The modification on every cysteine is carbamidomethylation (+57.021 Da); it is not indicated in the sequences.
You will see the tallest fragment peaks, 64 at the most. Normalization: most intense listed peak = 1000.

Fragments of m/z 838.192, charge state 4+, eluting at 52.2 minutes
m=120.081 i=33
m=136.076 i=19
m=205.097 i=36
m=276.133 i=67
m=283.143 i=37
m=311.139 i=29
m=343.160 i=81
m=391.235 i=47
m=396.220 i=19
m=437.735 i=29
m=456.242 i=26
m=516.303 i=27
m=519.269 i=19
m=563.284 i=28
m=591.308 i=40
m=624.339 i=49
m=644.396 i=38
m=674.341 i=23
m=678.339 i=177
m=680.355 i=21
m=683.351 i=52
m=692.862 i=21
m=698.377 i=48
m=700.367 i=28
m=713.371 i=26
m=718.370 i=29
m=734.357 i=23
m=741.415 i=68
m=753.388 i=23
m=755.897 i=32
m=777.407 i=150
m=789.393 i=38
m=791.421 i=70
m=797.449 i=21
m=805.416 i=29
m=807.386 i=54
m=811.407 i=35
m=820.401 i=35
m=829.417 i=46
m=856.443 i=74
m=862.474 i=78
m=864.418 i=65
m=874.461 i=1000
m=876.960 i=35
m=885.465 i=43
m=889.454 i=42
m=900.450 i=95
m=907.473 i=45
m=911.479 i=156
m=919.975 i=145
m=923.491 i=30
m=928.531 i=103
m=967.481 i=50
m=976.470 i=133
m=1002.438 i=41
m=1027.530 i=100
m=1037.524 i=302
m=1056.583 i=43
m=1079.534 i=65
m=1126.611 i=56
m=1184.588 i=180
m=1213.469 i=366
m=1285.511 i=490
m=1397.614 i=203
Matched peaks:
591.308: y5
678.339: y6 +S
777.407: y7 +V
874.461: y8 +P
437.735: y8^2
1037.524: y9 +Y
519.269: y9^2
1184.588: y10 +F
343.160: b3 +DVQ
456.242: b4 +L
700.367: b6 +PF
791.421: b15^2
885.465: b17^2 +ST
856.443: y8-H2O
911.479: y17-H2O^2
876.960: b17-NH3^2
919.975: b18-H2O^2
283.143: FY-CO internal
311.139: FY internal
120.081: imm F
136.076: imm Y
Matches: {"DVQLPFPGHGHVILASTSPVLFYPVSSTEVR": "90%"}
Modified residues: none; Monoisotopic mass: 3348.7507 Da; Explained intensity: 48%; Bonds covered: 11 of 30; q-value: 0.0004; Protein: Squalene monooxygenase (PPAR00522_LOCUS14785, A0A7S0YK51); Protein positions: 226-256; Precursor neutral mass: 3348.739 Da

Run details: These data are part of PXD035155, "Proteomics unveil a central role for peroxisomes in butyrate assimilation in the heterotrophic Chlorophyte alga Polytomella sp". The sample originates from Polytomella sp. SAG 198.80. Sample details: strain: SAG 198.80; material: cells; medium: HAP medium with acetate (1 gC/L); time: exponential growth phase. Protease used: trypsin. Measured on Q Exactive HF.